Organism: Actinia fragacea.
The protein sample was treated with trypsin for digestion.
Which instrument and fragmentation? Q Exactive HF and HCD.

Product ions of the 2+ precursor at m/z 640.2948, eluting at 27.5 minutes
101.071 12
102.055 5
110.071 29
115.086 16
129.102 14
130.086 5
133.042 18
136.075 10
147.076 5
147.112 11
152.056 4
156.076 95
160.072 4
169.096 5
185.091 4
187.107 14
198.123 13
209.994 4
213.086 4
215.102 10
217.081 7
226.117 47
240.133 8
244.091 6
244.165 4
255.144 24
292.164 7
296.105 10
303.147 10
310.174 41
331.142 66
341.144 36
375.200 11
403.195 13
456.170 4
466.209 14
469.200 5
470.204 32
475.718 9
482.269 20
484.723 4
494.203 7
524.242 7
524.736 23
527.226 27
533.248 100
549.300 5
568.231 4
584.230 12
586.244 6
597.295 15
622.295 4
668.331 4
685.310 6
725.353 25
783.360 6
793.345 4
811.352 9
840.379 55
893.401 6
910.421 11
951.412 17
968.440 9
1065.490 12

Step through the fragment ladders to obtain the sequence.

Charge 2+ and m/z 640.2948 put the neutral mass of the precursor at 1278.575 Da.

y ladder as read from the C-terminus, with water plus a proton (19.018) as the base:
y1 156.076: +137.058 = H
y2 255.144: +99.068 = V
y? 482.269: +227.125 = a gap, perhaps A + R, or L/I + N, or Q + V
y? 597.295: +115.026 = D
y? 668.331: +71.036 = A
y? 725.353: +57.022 = G
y? 840.379: +115.026 = D
y? 968.440: +128.061 = Q
y? 1065.490: +97.050 = P
How far from the last y ion to MH+? 214.09 = a gap, perhaps D + V

Partial sequence: [214.09 Da]PQDGAD[227.125 Da]VH.

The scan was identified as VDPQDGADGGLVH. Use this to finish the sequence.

The gap of 214.09 is VD, calculated 214.095.
The gap of 227.125 is GGL, calculated 227.127.
Whole peptide: calculated 1278.584 Da, measured 1278.575.

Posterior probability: 99%
Ions assigned: 101.071 (Imm-Q); 110.071 (Imm-H); 156.076 (y1); 185.091 (DP-CO internal); 187.107 (a2); 198.123 (PQ-CO internal); 213.086 (DP internal); 215.102 (b2); 226.117 (PQ internal); 244.091 (QD internal); 255.144 (y2); 341.144 (DPQ internal); 456.170 (DPQD internal); 469.200 (PQDGA internal); 475.718 (y10-H2O++); 482.269 (y5); 484.723 (y10++); 524.242 (y11-H2O++); 524.736 (y11-NH3++); 533.248 (y11++); 584.230 (PQDGAD internal); 597.295 (y6); 668.331 (y7); 725.353 (y8); 840.379 (y9); 951.412 (y10-NH3); 968.440 (y10); 1065.490 (y11)